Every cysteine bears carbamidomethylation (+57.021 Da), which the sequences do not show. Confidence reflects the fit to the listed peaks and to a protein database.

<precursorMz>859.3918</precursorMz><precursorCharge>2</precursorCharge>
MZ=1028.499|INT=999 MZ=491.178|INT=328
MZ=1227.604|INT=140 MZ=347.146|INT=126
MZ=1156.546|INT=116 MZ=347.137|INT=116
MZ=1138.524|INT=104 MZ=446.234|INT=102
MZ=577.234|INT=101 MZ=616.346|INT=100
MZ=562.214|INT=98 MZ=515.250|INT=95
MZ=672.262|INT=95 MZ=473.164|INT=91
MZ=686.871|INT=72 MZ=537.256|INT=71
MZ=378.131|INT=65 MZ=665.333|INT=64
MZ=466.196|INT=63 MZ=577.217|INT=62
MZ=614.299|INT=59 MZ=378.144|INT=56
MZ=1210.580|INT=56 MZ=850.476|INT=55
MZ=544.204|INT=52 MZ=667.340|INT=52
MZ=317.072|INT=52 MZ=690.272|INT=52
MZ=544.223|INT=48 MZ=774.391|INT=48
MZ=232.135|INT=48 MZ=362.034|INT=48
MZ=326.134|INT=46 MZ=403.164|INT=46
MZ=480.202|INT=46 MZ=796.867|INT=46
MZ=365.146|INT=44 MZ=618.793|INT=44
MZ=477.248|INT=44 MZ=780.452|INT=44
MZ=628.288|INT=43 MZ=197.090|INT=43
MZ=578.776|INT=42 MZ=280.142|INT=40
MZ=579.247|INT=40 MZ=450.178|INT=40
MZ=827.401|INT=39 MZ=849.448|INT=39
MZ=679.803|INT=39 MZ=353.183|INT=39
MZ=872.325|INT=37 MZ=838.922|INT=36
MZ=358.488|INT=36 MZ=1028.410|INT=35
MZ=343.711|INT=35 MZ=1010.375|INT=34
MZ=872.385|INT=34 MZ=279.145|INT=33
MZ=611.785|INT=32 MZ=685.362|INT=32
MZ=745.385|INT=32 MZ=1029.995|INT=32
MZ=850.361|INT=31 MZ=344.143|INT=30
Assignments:
446.234	y4
616.346	y6 +GI
745.385	y7 +E
1028.499	y10 +PDA
1156.546	y11 +Q
578.776	y11^2
1227.604	y12 +A
614.299	y12^2
344.143	b3 +[Acetyl]-ATE
491.178	b4 +M[Oxidation]
562.214	b5 +A
690.272	b6 +Q
1210.580	y12-17
197.090	b2-18
326.134	b3-18
473.164	b4-18
544.204	b5-18
672.262	b6-18
347.137	M[Oxidation]AQ internal
378.131	TEM[Oxidation] internal
Best match: [Acetyl]-ATEM[Oxidation]AQPDAEGIDGVR
How sure: good, 90%
Modified residues: acetylation on the N-terminus and oxidation on M4
Theoretical neutral mass: 1716.7625 Da
Matched intensity: 55%
Backbone bonds with an ion: 7 of 15

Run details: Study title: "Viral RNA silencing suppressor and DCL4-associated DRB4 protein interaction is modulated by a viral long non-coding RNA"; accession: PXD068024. Species: Nicotiana benthamiana. Agroinfiltrated leaves; biotin 200 µM for 6 h; RIPA lysis, desalting, streptavidin bead enrichment, on-bead trypsin digestion; nanoElute 2 with timsTOF Pro 2, DDA. Anti-Flag immunoprecipitation runs on Q Exactive Plus. The sample: material: leaf; treatment: TurboID-EYFP-p14 (bait); extract: streptavidin enrichment of biotinylated proteins; dose: 200 µM biotin; time: 40 h post-infiltration plus 6 h biotin; method: timsTOF Pro 2, DDA. Digestion enzyme: trypsin.